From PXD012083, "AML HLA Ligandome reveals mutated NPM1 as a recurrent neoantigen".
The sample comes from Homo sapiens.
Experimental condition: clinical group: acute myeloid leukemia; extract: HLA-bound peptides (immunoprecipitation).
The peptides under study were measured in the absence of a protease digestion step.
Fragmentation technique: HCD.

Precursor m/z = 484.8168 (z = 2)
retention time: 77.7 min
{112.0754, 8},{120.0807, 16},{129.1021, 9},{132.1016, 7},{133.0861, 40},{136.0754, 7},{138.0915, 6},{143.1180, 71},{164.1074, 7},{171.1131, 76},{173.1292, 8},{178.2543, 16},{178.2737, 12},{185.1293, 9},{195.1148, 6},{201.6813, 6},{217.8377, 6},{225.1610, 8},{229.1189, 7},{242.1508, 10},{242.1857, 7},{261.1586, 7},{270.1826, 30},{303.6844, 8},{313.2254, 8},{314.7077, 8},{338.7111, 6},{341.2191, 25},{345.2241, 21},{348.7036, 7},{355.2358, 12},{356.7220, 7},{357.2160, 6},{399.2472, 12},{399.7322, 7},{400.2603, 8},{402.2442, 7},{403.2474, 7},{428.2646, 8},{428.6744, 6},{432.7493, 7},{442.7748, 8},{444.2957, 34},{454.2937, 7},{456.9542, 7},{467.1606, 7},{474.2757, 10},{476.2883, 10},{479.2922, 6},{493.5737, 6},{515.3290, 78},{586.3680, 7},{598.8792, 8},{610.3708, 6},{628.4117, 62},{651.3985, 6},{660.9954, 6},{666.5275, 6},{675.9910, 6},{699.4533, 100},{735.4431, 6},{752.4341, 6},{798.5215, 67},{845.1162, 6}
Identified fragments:
- y_1, 132.1016
- a_2, 143.1180
- b_2, 171.1131
- internal AL, 185.1293
- a_3, 242.1857
- b_3, 270.1826
- a_4, 313.2254
- y_6²⁺, 314.7077
- b_4, 341.2191
- y_3, 345.2241
- internal VALA, 355.2358
- y_4, 444.2957
- y_5, 515.3290
- y_6, 628.4117
- y_7, 699.4533
- y_8, 798.5215
Peptide candidates:
1. AVVALAVGRL - 99%
PTMs: none; Calculated monoisotopic mass: 967.6179 Da; Mass error: +1.2 ppm; Share of listed intensity explained: 61%; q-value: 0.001; Protein match: Condensin complex subunit 1 (NCAPD2, Q15021); Residues: 404-413; Precursor neutral mass: 967.619 Da; Order taken from the database: A1-V2, G8-R9